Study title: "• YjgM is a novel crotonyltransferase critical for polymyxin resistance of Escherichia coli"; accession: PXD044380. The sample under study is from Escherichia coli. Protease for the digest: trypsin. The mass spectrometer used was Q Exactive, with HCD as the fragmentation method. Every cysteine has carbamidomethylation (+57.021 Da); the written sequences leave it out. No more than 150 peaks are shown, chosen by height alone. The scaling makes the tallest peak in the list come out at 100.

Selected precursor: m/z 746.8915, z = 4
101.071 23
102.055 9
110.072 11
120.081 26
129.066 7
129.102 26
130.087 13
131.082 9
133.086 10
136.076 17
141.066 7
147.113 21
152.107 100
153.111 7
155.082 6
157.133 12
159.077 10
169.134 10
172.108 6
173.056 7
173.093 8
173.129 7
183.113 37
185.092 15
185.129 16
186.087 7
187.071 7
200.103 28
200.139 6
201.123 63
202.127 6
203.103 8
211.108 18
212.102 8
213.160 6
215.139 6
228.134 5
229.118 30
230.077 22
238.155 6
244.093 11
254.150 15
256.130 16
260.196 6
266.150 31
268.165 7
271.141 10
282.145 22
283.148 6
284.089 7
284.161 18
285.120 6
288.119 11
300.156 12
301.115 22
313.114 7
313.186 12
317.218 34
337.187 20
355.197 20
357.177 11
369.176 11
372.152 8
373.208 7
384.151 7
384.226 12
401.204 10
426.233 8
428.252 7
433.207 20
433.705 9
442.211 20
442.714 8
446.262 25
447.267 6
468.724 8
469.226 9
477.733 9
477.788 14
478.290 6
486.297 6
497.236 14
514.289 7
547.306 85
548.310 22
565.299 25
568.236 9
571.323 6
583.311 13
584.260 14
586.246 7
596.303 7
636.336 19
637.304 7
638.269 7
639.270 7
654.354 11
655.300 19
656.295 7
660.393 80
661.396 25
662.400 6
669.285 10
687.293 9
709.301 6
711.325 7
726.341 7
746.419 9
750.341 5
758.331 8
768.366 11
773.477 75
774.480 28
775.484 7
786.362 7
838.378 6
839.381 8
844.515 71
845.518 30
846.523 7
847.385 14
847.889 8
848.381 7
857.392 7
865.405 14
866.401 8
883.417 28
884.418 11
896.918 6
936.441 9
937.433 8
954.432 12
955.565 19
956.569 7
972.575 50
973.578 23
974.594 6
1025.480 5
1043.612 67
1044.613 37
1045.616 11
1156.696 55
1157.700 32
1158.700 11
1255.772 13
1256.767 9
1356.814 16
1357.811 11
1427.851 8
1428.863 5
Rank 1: EVASK[Crotonyl]ANDAAGDGTTTATVLAQAIITEGLK (firm)
Modified residues: crotonylation on K5; Formula: C127H214N34O48; Share of listed intensity explained: 74%; Bonds covered: 19 of 29; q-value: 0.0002; From protein: Chaperonin GroEL (groEL, P0A6F7); Residues: 76-105; Taxon: Escherichia coli
Interpreted peaks:
mz,ion
147.113,y1
260.196,y2
317.218,y3
446.262,y4
547.306,y5
660.393,y6
773.477,y7
844.515,y8
972.575,y9
1043.612,y10
1156.696,y11
1255.772,y12
1356.814,y13
1427.851,y14
229.118,b2
300.156,b3
583.311,b5
883.417,b8
442.211,b8^2
477.733,b9^2
865.405,b18^2
129.102,y1-H2O
130.087,y1-NH3
428.252,y4-H2O
477.788,y9-H2O^2
211.108,b2-H2O
282.145,b3-H2O
369.176,b4-H2O
565.299,b5-H2O
636.336,b6-H2O
433.207,b8-H2O^2
936.441,b9-H2O
937.433,b9-NH3
468.724,b9-H2O^2
102.055,a1
201.123,a2
129.066,int AG
131.082,int AS-CO
141.066,int AS-H2O
155.082,int TA-H2O
157.133,int LA-CO
159.077,int AS
172.108,int AQ-CO
173.056,int GD
173.093,int TA
185.092,int TT-H2O
185.129,int LA
186.087,int AN
187.071,int DA
200.103,int AQ
203.103,int TT
213.160,int VL
215.139,int IT
230.077,int ND
244.093,int AGD
266.150,int SK[Crotonyl]-H2O
268.165,int K[Crotonyl]A
271.141,int AQA
284.161,int SK[Crotonyl]
288.119,int TEG
301.115,int AND
313.186,int LAQ
337.187,int ASK[Crotonyl]-H2O
355.197,int ASK[Crotonyl]
372.152,int ANDA
373.208,int TATV
384.226,int LAQA
401.204,int ITEG
426.233,int ASK[Crotonyl]A
497.236,int K[Crotonyl]AND
101.071,imm(Q)
202.127,a2 M+1
283.148,b3-H2O M+1
433.705,b8-H2O^2 M+1
442.714,b8^2 M+1
447.267,y4 M+1
469.226,b9-H2O^2 M+1
478.290,y9-H2O^2 M+1
548.310,y5 M+1
661.396,y6 M+1
662.400,y6 M+2
774.480,y7 M+1
775.484,y7 M+2
845.518,y8 M+1
846.523,y8 M+2
884.418,b8 M+1
973.578,y9 M+1
1044.613,y10 M+1
1045.616,y10 M+2
1157.700,y11 M+1
1158.700,y11 M+2
1256.767,y12 M+1
1357.811,y13 M+1
1428.863,y14 M+1